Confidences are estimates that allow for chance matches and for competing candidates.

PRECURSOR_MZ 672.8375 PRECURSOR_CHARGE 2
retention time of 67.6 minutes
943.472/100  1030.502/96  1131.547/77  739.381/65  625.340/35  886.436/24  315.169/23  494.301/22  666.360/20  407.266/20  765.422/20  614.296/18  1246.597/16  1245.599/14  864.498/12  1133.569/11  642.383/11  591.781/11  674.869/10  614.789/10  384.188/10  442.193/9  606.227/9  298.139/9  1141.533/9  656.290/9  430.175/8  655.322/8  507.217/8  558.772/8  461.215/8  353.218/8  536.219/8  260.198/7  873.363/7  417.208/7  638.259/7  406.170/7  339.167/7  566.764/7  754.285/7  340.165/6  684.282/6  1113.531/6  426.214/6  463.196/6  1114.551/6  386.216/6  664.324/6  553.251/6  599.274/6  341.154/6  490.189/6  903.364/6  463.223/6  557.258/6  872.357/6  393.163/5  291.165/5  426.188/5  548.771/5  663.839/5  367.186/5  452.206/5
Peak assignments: y2 +LK = 260.198 | y3 +F = 407.266 | y4 +S = 494.301 | y5 +M = 625.340 | y6 +N = 739.381 | y8 +GF = 943.472 | y9 +S = 1030.502 | y10 +T = 1131.547 | y11 +N = 1245.599 | b3 +VNT = 315.169 | y10-H2O = 1113.531 | y11-H2O++ = 614.296 | y11-NH3++ = 614.789 | b3-NH3 = 298.139 | b4-H2O = 384.188 | b5-NH3 = 442.193 | precursor-H2O++ = 663.839 | precursor-NH3++ = 664.324 | internal SGFN = 406.170 | y11 M+1 = 1246.597
Best candidate: VNTSGFNMSFLK
Chance of being right: 0.99
Alternative assignments: -
Modifications: none
Elemental formula: C60H93N15O18S
Monoisotopic mass: 1343.6544 Da
Matched intensity: 61%
Cleavages seen: 9 of 11
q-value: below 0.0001
Residues the ladder does not order: G5-F6, L11-K12

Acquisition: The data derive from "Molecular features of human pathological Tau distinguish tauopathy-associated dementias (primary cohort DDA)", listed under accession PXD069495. The sample analysed here came from Homo sapiens. Protease for the digest: trypsin. What were the spectra measured on? timsTOF Pro.